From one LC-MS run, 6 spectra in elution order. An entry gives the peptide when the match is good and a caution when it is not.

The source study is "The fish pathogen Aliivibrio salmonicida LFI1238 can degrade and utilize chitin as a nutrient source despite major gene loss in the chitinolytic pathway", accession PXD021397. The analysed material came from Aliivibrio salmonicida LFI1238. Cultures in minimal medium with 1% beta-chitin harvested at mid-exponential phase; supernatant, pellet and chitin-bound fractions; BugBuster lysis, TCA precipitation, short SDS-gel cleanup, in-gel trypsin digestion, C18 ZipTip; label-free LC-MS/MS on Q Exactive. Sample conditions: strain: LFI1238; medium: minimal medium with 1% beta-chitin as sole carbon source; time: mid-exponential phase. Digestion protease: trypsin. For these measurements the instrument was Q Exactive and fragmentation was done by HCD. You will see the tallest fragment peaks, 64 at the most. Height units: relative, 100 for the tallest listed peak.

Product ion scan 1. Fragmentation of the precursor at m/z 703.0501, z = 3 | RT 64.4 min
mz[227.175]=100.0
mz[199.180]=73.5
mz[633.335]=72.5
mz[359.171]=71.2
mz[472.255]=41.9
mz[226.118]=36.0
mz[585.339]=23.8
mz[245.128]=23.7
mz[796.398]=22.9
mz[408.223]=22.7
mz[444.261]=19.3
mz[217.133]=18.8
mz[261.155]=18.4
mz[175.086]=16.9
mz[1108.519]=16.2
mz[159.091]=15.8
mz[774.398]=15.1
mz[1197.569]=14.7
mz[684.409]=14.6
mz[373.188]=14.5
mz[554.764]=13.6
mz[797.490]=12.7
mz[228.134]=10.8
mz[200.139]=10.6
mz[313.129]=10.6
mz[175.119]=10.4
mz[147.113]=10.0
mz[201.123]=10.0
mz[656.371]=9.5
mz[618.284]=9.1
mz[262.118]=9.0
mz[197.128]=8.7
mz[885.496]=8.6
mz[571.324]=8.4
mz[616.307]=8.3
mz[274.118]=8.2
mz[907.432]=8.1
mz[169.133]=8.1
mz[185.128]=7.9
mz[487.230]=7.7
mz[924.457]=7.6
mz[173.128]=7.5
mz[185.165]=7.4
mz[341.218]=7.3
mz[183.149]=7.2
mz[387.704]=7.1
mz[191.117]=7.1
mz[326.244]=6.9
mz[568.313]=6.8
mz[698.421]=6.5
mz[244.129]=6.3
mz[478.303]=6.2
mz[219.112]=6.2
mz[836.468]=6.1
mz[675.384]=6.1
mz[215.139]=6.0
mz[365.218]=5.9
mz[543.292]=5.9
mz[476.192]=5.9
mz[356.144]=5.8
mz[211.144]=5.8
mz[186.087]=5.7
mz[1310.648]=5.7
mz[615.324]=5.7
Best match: ILVPFNIIAW[+15.9949]QYPQFNK (prob. 75%)
Identified fragments: 147.113 -> y1+ | 159.091 -> Imm-W | 169.133 -> internal VP-CO | 185.128 -> internal IA | 197.128 -> internal VP | 199.180 -> a2+ | 200.139 -> internal NI-CO | 217.133 -> internal PF-CO | 226.118 -> internal PQ | 227.175 -> b2+ | 228.134 -> internal NI | 244.129 -> y2-NH3+ | 245.128 -> internal PF | 261.155 -> y2+ | 262.118 -> internal FN | 274.118 -> internal AW[+15.9949] | 326.244 -> b3+ | 341.218 -> internal NII | 359.171 -> internal PFN | 373.188 -> internal PQF | 408.223 -> y3+ | 472.255 -> internal PFNI | 487.230 -> internal PQFN | 585.339 -> internal PFNII | 616.307 -> y5-NH3+ | 633.335 -> y5+ | 684.409 -> b6+ | 796.398 -> y6+ | 797.490 -> b7+ | 907.432 -> y7-NH3+ | 924.457 -> y7+ | 1197.569 -> y9+ | 1310.648 -> y10+

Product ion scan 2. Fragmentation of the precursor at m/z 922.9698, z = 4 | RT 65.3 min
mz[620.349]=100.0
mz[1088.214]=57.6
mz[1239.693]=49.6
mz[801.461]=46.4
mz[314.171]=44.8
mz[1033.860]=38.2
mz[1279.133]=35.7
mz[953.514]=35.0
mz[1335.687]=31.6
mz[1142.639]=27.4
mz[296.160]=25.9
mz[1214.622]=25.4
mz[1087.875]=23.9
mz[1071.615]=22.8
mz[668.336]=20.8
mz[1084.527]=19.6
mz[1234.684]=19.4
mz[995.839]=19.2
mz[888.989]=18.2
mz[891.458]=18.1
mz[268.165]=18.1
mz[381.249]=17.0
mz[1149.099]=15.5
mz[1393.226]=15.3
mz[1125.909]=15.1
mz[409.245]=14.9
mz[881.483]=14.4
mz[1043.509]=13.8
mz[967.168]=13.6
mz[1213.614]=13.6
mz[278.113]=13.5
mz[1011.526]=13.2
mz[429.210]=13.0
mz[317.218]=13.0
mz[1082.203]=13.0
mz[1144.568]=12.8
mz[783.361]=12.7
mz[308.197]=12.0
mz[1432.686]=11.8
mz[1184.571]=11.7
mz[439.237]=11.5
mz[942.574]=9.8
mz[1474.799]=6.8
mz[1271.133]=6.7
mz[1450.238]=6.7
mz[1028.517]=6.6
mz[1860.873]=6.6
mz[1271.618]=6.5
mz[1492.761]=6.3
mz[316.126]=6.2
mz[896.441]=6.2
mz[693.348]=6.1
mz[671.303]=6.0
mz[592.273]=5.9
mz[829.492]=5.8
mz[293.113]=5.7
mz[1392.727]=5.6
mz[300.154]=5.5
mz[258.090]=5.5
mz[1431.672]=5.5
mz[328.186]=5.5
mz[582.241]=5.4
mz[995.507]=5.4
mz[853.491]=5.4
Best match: ELALYN[+0.9840]SNIIMEYLDERFPHPPLMPVYPVAR (prob. 60%); alternatively ELALYNSNIIMEYLDERFPHPPLMPVYPVAR picked at isotope +1 (prob. 15%); alternatively ELALYNSN[+0.9840]IIMEYLDERFPHPPLMPVYPVAR (prob. 15%)
Identified fragments (first sequence): 268.165 -> internal PVA | 293.113 -> internal EY | 296.160 -> b3-H2O+ | 308.197 -> internal PPL | 314.171 -> b3+ | 409.245 -> b4-H2O+ | 439.237 -> internal PPLM | 620.349 -> y11++ | 801.461 -> y7+ | 888.989 -> y15++ | 953.514 -> y16++ | 995.507 -> y25+++ | 995.839 -> b25+++ | 1033.860 -> y26+++ | 1088.214 -> y27+++ | 1125.909 -> y28+++ | 1142.639 -> y10+ | 1149.099 -> y19++ | 1213.614 -> y20++ | 1239.693 -> y11+ | 1279.133 -> y21++ | 1335.687 -> y22++ | 1492.761 -> y25++

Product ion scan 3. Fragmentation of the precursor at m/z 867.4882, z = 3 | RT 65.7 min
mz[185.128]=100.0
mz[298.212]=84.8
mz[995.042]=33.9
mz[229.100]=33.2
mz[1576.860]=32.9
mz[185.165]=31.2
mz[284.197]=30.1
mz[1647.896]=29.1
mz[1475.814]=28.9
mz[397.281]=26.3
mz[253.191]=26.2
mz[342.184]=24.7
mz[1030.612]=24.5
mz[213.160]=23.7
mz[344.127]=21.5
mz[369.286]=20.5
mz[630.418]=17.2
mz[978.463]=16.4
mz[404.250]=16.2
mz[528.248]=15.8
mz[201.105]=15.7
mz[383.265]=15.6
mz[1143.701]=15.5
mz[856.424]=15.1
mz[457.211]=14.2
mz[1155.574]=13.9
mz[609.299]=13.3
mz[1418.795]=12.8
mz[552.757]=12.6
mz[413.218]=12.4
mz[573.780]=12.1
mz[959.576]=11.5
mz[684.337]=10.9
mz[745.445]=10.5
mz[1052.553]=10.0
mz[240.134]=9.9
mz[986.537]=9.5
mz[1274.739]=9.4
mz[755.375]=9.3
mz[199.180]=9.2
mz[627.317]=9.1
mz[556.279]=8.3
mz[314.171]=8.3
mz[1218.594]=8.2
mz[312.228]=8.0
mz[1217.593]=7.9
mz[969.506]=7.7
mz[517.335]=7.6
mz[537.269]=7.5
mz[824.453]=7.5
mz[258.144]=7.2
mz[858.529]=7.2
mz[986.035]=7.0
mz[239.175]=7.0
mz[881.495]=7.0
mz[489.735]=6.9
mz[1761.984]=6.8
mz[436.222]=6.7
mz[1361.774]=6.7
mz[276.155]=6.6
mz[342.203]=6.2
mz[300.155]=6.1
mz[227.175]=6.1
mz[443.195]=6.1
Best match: IALVVDPMLATGGSMIATLDLLKEK picked at isotope +1 (prob. 99%)
Identified fragments: 185.128 -> b2+ | 185.165 -> internal LV-CO | 199.180 -> internal LL-CO | 201.105 -> internal PM-CO | 213.160 -> internal LV | 227.175 -> internal LL | 229.100 -> internal PM | 258.144 -> y2-H2O+ | 276.155 -> y2+ | 284.197 -> internal ALV | 298.212 -> b3+ | 312.228 -> internal LVV | 314.171 -> internal VVD | 342.184 -> internal PML | 342.203 -> internal LDL | 344.127 -> internal DPM | 369.286 -> a4+ | 383.265 -> internal ALVV | 397.281 -> b4+ | 404.250 -> y3+ | 443.195 -> internal VDPM | 457.211 -> internal DPML | 517.335 -> y4+ | 630.418 -> y5+ | 745.445 -> y6+ | 824.453 -> y16++ | 858.529 -> y7+ | 959.576 -> y8+ | 986.035 -> y19-H2O++ | 986.537 -> y19-NH3++ | 995.042 -> y19++ | 1030.612 -> y9+ | 1052.553 -> y20++ | 1143.701 -> y10+ | 1274.739 -> y11+ | 1361.774 -> y12+ | 1418.795 -> y13+ | 1475.814 -> y14+ | 1576.860 -> y15+ | 1647.896 -> y16+

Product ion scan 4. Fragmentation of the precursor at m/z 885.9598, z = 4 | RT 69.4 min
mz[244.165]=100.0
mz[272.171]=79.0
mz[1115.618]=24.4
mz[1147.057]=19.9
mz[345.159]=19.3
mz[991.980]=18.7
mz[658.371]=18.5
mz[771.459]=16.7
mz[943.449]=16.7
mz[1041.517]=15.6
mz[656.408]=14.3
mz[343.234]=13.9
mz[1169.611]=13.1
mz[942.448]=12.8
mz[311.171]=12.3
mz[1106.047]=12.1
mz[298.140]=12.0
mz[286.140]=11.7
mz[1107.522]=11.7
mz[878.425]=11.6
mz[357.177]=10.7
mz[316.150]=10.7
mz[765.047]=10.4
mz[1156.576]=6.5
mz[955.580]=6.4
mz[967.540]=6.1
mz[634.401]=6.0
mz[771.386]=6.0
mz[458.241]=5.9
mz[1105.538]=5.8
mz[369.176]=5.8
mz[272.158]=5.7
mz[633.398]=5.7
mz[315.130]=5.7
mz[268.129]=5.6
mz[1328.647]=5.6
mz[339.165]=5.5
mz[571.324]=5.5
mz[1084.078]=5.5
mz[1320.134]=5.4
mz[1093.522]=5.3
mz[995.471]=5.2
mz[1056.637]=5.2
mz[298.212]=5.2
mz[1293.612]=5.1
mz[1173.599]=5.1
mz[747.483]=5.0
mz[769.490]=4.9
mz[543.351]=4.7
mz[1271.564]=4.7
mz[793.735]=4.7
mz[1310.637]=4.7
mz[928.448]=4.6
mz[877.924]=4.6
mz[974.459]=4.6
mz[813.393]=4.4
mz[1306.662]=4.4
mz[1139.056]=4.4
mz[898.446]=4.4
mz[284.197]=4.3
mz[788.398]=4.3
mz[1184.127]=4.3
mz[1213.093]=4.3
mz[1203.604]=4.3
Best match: VGETYNIGGHNEKQNLEVVQ[+0.9840]TIC[+57.0215]AILDSLVPK picked at isotope +1 (prob. 55%); alternatively VGETYNIGGHNEKQNLEVVQTIC[+57.0215]AILDSLVPK picked at isotope +2 (prob. 30%)
Identified fragments (first sequence): 244.165 -> y2+ | 268.129 -> b3-H2O+ | 286.140 -> b3+ | 298.140 -> internal LDS-H2O | 298.212 -> internal AIL | 316.150 -> internal LDS | 339.165 -> internal NLE-H2O | 343.234 -> y3+ | 345.159 -> internal IC[+57.0215]A | 357.177 -> internal NLE | 369.176 -> b4-H2O+ | 458.241 -> internal IC[+57.0215]AI | 543.351 -> y5+ | 658.371 -> y6+ | 771.386 -> b21+++ | 771.459 -> y7+ | 877.924 -> b16++ | 878.425 -> b16++ M+1 | 942.448 -> b17++ | 955.580 -> y9+ | 991.980 -> b18++ | 1041.517 -> b19++ | 1106.047 -> b20++ | 1115.618 -> y10+ | 1156.576 -> b21++ | 1213.093 -> b22++ | 1271.564 -> b12+ | 1320.134 -> b24-NH3++ | 1328.647 -> b24++

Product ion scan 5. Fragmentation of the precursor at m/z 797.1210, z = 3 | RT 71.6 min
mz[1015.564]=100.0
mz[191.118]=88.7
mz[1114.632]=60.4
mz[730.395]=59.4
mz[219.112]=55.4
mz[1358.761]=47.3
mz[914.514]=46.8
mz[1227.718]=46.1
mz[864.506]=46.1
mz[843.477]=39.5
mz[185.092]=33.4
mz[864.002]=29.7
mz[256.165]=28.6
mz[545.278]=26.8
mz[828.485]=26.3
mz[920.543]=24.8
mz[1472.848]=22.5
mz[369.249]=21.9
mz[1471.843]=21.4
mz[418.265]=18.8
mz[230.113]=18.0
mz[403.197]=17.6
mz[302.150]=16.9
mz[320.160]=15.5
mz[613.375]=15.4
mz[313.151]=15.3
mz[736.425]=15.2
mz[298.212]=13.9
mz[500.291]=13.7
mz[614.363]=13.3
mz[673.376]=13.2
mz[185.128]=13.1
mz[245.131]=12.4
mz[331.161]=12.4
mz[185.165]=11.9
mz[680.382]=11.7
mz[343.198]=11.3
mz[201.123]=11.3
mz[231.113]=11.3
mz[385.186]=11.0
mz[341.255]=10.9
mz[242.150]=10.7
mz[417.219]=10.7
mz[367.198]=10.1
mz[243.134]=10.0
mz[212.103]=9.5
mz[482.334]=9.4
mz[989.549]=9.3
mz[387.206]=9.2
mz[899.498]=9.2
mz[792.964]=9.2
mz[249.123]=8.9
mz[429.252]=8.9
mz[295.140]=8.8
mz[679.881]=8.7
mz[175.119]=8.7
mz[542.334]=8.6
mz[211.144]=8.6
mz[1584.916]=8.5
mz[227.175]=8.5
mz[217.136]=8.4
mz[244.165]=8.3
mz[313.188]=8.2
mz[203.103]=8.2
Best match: AFTTQLAALLMLVTALGKQQNR picked at isotope +1 (prob. 99%)
Identified fragments: 175.119 -> y1+ | 185.092 -> internal TT-H2O | 185.128 -> internal LA | 191.118 -> a2+ | 201.123 -> internal VT | 203.103 -> internal TT | 212.103 -> internal TQ-H2O | 217.136 -> internal LM-CO | 219.112 -> b2+ | 227.175 -> internal LL | 230.113 -> internal TQ | 231.113 -> internal FT-H2O | 242.150 -> internal QL | 245.131 -> internal LM | 249.123 -> internal FT | 256.165 -> internal LAA | 298.212 -> internal ALL | 302.150 -> b3-H2O+ | 313.151 -> internal TTQ-H2O | 313.188 -> internal QLA | 320.160 -> b3+ | 331.161 -> internal TTQ | 343.198 -> internal TQL | 369.249 -> internal LAAL | 403.197 -> b4-H2O+ | 417.219 -> y3+ | 429.252 -> internal ALLM | 545.278 -> y4+ | 614.363 -> y11++ | 673.376 -> y5+ | 679.881 -> y12++ | 680.382 -> y12++ M+1 | 730.395 -> y6+ | 736.425 -> y13++ | 792.964 -> y14++ | 828.485 -> y15++ | 843.477 -> y7+ | 864.002 -> y16++ | 864.506 -> y16++ M+1 | 899.498 -> b9-H2O+ | 914.514 -> y8+ | 920.543 -> y17++ | 1015.564 -> y9+ | 1114.632 -> y10+ | 1227.718 -> y11+ | 1358.761 -> y12+ | 1471.843 -> y13+ | 1472.848 -> y13+ M+1 | 1584.916 -> y14+

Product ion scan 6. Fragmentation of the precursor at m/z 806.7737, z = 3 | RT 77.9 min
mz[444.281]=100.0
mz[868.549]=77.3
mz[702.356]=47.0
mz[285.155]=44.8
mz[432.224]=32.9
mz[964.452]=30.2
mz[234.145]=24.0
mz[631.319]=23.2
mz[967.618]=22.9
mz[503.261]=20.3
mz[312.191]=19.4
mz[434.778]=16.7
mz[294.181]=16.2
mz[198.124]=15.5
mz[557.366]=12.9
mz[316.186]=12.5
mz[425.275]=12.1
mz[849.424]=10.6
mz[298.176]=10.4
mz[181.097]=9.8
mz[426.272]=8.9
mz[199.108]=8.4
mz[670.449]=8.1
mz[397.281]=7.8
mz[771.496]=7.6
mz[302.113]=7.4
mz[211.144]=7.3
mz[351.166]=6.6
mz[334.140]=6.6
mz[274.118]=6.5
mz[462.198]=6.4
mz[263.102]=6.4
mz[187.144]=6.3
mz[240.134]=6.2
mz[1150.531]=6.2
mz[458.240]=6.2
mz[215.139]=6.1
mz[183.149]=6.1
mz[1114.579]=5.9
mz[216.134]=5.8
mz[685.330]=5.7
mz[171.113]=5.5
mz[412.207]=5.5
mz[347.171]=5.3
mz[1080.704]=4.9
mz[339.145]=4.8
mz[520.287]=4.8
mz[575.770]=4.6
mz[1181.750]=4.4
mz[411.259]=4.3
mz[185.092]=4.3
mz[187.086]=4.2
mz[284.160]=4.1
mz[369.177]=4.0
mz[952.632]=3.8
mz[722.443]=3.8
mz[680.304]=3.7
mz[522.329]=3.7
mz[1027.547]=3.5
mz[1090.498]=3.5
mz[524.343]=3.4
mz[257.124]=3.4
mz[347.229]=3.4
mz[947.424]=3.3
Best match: [+57.0215]-INFAQAFDWSTIVPTLLPLSK (prob. 90%)
Identified fragments: 171.113 -> b1+ | 181.097 -> internal PT-H2O | 183.149 -> internal LP-CO | 187.144 -> internal TI-CO | 199.108 -> internal PT | 211.144 -> internal LP | 215.139 -> internal TI | 216.134 -> y2-H2O+ | 234.145 -> y2+ | 263.102 -> internal FD | 274.118 -> internal WS | 285.155 -> b2+ | 294.181 -> internal PTL-H2O | 298.176 -> internal VPT | 302.113 -> internal DW | 312.191 -> internal PTL | 334.140 -> internal AFD | 347.171 -> internal FAQ | 347.229 -> y3+ | 411.259 -> internal TIVP | 425.275 -> internal PTLL | 426.272 -> y4-H2O+ | 432.224 -> b3+ | 434.778 -> y8++ | 444.281 -> y4+ | 462.198 -> internal QAFD | 503.261 -> b4+ | 522.329 -> internal PTLLP | 557.366 -> y5+ | 631.319 -> b5+ | 670.449 -> y6+ | 685.330 -> b6-NH3+ | 702.356 -> b6+ | 771.496 -> y7+ | 849.424 -> b7+ | 868.549 -> y8+ | 947.424 -> b8-NH3+ | 964.452 -> b8+ | 967.618 -> y9+ | 1080.704 -> y10+ | 1150.531 -> b9+ | 1181.750 -> y11+